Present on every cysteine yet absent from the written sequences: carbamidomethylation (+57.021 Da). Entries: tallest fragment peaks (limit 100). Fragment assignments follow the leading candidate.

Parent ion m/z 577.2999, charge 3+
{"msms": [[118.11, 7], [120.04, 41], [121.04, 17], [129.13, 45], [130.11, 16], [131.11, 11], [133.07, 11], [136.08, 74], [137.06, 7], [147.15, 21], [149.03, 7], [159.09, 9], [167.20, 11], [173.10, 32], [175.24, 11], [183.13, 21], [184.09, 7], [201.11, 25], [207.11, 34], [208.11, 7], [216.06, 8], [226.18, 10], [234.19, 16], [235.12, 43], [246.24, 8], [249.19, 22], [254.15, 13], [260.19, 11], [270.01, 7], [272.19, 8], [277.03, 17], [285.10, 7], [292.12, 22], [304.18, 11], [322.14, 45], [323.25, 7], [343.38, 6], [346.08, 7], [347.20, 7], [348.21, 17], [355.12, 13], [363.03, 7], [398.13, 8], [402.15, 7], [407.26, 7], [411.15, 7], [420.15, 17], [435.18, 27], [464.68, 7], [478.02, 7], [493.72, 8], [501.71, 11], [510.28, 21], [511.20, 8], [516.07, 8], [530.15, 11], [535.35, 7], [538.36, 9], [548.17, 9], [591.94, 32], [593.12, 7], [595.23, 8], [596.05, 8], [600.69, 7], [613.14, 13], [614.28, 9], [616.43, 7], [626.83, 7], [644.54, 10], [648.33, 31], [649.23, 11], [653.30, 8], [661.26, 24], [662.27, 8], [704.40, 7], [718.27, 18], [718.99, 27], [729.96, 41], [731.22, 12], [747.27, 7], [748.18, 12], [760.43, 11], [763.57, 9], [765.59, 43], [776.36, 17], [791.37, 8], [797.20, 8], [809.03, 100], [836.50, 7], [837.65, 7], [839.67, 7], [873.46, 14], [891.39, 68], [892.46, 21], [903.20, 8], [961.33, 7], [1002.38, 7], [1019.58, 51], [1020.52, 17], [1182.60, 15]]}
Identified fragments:
147.15  y1 +K
260.19  y2 +I
548.17  y4 +QC
661.26  y5 +L
776.36  y6 +D
891.39  y7 +D
1019.58  y8 +K
510.28  y8^2
648.33  y10^2 +LY
729.96  y11^2 +Y
765.59  y12^2 +A
809.03  y13^2 +S
201.11  b2 +IS
272.19  b3 +A
435.18  b4 +Y
535.35  b9^2
129.13  y1-H2O
402.15  y3-H2O
183.13  b2-H2O
254.15  b3-H2O
173.10  a2
420.15  y3 or b7^2
591.94  y9^2 or b10^2
1182.60  y9 or b10
136.08  immonium Y
662.27  y5 13C
892.46  y7 13C
1020.52  y8 13C
Call: ISAYLYKDDLQCIK (near certain)
Elemental formula: C78H124N18O24S
Precursor mass error: +1.3 ppm
Matched intensity: 49%
Bonds covered: 11 of 13
Neutral mass: 1728.878 Da
Stretches of unproven order: L5-Y6, Q11-C12

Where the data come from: organism=Plasmodium berghei anka. Sample conditions: strain: ANKA. Fragment masses are of low resolution, good to about 0.5 m/z.